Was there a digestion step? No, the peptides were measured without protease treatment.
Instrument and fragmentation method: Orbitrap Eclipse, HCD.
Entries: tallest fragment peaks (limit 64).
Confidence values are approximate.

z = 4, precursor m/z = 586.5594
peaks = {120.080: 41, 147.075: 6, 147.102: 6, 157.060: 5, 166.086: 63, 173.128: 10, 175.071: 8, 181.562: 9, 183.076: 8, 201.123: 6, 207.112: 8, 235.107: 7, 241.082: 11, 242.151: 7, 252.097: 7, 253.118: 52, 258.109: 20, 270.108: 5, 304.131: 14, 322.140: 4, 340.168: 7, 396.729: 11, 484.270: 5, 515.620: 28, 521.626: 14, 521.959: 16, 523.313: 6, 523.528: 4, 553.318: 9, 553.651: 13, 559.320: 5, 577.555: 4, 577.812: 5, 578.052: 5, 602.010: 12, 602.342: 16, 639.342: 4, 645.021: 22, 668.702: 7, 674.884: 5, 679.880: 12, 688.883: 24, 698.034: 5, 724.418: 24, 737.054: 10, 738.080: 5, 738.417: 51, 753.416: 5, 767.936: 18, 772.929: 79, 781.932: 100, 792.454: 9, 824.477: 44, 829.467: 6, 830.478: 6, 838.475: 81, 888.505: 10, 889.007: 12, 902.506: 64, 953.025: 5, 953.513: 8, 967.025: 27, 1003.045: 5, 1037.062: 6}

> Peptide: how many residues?
Length: 21 residues.

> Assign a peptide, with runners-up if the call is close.
GHRQLSLPRFPSVSLQEASSF (very strong)

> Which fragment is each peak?
120.080 imm. F | 147.075 SS-CO internal | 157.060 SS-H2O internal | 166.086 y1 | 173.128 LS-CO internal | 175.071 SS internal | 201.123 LS internal | 235.107 y2-H2O | 242.151 QL internal | 253.118 y2 | 258.109 QE internal | 322.140 y3-H2O | 396.729 b7^2 | 521.626 b14^3 | 521.959 b14^3 isotope | 523.313 b9^2 | 559.320 b15^3 | 602.010 b16^3 | 602.342 b16^3 isotope | 645.021 b17^3 | 668.702 b18^3 | 679.880 b12-H2O^2 | 688.883 b12^2 | 738.417 b13^2 | 772.929 b14-H2O^2 | 781.932 b14^2 | 792.454 b7 | 829.467 b15-H2O^2 | 838.475 b15^2 | 902.506 b16^2 | 967.025 b17^2 | 1037.062 b19-H2O^2

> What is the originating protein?
Proline-rich protein 4 (PRR4, Q16378), residues 98 to 118.

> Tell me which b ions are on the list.
b7, b9, b12, b13, b14, b15, b16, b17 and b18.

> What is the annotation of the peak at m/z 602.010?
The signal at m/z 602.010 is annotated b16^3: the first 16 residues (GHRQLSLPRFPSVSLQ), charge 3+.

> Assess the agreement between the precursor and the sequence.
The m/z should be 586.5606 in theory, so the error is -2.0 ppm.